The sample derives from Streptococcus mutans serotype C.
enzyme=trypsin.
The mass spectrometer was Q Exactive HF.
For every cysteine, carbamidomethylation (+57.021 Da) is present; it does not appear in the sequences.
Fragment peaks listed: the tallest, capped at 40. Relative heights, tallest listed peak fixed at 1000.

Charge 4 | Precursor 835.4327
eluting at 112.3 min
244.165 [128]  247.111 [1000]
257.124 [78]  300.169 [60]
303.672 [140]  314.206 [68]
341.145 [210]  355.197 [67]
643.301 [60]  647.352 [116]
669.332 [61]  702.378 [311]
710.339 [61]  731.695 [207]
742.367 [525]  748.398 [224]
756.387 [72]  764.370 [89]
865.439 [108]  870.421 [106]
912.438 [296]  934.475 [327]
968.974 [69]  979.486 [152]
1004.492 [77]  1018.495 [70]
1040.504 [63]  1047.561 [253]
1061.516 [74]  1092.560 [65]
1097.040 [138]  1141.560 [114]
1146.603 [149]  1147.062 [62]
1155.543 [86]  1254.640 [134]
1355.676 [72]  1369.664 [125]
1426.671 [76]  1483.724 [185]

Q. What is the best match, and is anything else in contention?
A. RAEQLYEGAHSIQPQDIANAVLWTFQQPK
Chance of being right: 90%
Not ruled out: none close

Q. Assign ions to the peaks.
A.
y2+	244.165
internal QQ	257.124
internal LW	300.169
internal PQD	341.145
y3-NH3+	355.197
y5+	647.352
b12-H2O++	669.332
b20+++	731.695
b13++	742.367
y6+	748.398
b16++	912.438
y7+	934.475
b17++	968.974
b18++	1004.492
b9+	1018.495
y8+	1047.561
b19++	1061.516
y19++	1092.560
b20++	1097.040
b10+	1155.543
b12+	1355.676
b13+	1483.724

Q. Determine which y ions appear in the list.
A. y2, y5, y6, y7, y8 and y19.

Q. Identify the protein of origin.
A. SDR family oxidoreductase (IGS65_003040, A0AAX1K411), residues 198 to 226.